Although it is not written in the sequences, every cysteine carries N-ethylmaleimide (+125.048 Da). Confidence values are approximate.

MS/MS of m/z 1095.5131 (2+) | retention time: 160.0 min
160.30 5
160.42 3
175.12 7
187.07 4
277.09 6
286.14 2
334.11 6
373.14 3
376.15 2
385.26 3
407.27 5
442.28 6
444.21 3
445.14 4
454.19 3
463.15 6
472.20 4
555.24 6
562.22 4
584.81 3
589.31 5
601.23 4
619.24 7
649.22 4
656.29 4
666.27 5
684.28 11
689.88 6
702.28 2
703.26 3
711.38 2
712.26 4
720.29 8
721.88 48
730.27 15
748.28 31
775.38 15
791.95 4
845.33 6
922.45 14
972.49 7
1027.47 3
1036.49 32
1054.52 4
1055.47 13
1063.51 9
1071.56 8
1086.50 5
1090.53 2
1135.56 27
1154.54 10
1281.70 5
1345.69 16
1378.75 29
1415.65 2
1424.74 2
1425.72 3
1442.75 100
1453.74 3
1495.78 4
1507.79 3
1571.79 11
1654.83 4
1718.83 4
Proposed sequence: VGEGEM[Oxidation]EPPIVNFGEM[Oxidation]GPIR
Est. probability: 99%
Modified residues: oxidation on M6 and oxidation on M16; Elemental formula: C94H148N24O32S2; Theoretical neutral mass: 2189.0133 Da; Error: -0.8 ppm; Bond coverage: 13 of 19; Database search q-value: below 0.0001; Protein: Secretory 24CD, isoform C (Sec24CD, M9PC99); Location: 505-524; Species: Drosophila melanogaster; Order not fixed by the main ion series: V1-E3, G4-E5, P9-I10, G14-E15, P18-I19
Labelled peaks:
  175.12 y1
  187.07 internal GE
  277.09 internal EM[Oxidation]
  286.14 b3
  334.11 internal GEM[Oxidation]
  373.14 internal GEGE
  385.26 y3
  407.27 internal PPIV
  442.28 y4
  444.21 a5
  454.19 b5-H2O
  463.15 internal EGEM[Oxidation]
  472.20 b5
  555.24 b6-CH4SO
  589.31 y5
  601.23 b6-H2O
  619.24 b6
  684.28 b7-CH4SO
  689.88 y13-CH4SO(2+)
  711.38 y7-CH4SO
  720.29 a7
  721.88 y13(2+)
  730.27 b7-H2O
  748.28 b7
  775.38 y7
  845.33 b8
  922.45 y8
  972.49 y9-CH4SO
  1027.47 a10
  1036.49 y9
  1055.47 b10
  1063.51 precursor-CH4SO(2+)
  1071.56 y10-CH4SO
  1086.50 precursor-H2O(2+)
  1135.56 y10
  1154.54 b11
  1281.70 y12-CH4SO
  1345.69 y12
  1378.75 y13-CH4SO
  1415.65 b13
  1424.74 y13-H2O
  1425.72 y13-NH3
  1442.75 y13
  1507.79 y14-CH4SO
  1571.79 y14
  1654.83 y15-CH4SO
  1718.83 y15

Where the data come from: Species of origin: Drosophila melanogaster. Sample details: strain: S2R+; material: cells; genotype: control knockdown (lacZ dsRNA). Proteolytic enzyme: trypsin. Acquisition: HCD on Q Exactive Plus.